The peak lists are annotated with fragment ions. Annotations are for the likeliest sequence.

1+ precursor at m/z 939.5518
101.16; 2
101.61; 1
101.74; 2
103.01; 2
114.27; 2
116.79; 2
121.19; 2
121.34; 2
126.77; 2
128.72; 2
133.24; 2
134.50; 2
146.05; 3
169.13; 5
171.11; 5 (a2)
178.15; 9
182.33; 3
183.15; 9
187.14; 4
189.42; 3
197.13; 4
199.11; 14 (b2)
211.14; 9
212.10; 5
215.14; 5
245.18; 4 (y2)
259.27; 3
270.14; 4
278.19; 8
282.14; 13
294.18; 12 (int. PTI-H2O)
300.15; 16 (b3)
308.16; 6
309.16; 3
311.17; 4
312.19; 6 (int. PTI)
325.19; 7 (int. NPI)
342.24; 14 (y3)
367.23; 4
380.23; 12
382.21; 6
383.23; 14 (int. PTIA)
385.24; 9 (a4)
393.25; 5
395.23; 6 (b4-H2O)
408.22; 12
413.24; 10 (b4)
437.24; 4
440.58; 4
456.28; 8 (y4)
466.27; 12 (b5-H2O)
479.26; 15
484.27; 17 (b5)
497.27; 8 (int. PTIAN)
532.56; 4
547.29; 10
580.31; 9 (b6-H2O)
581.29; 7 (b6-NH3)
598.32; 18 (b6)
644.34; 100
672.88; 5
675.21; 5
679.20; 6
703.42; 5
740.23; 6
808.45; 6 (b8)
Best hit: TPTIANPIL (secure, 99%)
Mods: none | Theoretical neutral mass: 938.5437 Da | Mass error: +0.9 ppm | Matched intensity: 39% | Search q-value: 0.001 | Protein's organism: Homo sapiens | Measured neutral mass: 938.545 Da | Residues the ladder does not order: T1-P2

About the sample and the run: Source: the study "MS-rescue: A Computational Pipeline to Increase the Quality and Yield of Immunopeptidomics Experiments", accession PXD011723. Origin (species): Homo sapiens. Protease: none. Spectrometer: Orbitrap Fusion Lumos.